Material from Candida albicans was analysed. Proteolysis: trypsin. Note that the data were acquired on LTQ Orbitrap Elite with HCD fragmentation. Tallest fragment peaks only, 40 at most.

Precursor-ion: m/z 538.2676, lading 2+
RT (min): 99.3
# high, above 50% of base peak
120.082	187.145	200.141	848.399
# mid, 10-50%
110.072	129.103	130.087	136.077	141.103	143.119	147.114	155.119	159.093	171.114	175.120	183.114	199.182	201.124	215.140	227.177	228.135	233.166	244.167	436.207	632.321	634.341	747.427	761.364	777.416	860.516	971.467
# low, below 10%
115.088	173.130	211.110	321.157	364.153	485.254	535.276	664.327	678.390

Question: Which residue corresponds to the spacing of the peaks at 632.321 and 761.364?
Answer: The residue mass of glutamate (E) is 129.043, which matches the gap of 129.043.

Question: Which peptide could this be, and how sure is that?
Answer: NLSEFFYR
Certainty: very strong, 99%
Runners-up: -

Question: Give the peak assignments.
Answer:
120.082,F immonium
136.077,Y immonium
173.130,int(LS-CO)
175.120,y1
183.114,int(LS-H2O)
200.141,a2
201.124,int(LS)
211.110,b2-NH3
228.135,b2
321.157,y2-NH3
364.153,int(SEF)
485.254,y3
632.321,y4
761.364,y5
848.399,y6

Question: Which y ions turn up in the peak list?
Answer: y1, y3, y4, y5 and y6.

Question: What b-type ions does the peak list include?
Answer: b2.